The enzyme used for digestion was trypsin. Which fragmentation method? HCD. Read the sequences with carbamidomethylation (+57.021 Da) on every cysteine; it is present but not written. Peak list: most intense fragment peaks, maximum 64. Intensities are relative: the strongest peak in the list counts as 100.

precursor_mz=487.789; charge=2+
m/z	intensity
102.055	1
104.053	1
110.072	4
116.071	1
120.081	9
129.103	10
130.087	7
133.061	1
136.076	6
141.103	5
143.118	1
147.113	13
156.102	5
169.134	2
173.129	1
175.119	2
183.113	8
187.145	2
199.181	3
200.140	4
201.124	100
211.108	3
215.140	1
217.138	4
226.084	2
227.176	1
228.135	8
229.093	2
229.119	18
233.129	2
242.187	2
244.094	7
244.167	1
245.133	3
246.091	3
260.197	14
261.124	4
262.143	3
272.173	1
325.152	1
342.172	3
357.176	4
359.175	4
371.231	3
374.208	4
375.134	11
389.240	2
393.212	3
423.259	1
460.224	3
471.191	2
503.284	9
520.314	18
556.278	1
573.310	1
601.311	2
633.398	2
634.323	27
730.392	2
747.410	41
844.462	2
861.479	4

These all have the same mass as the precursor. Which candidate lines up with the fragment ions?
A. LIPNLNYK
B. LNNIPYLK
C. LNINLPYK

It's B: LNNIPYLK.

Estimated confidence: high, 99%
Fragment ions:
m/z 129.103: y1-18
m/z 130.087: y1-17
m/z 136.076: immonium Y
m/z 147.113: y1
m/z 200.140: a2
m/z 211.108: b2-17
m/z 228.135: b2
m/z 242.187: y2-18
m/z 260.197: y2
m/z 325.152: b3-17
m/z 374.208: int(IPY)
m/z 423.259: y3
m/z 503.284: y4-17
m/z 520.314: y4
m/z 633.398: y5
m/z 844.462: y7-17
m/z 861.479: y7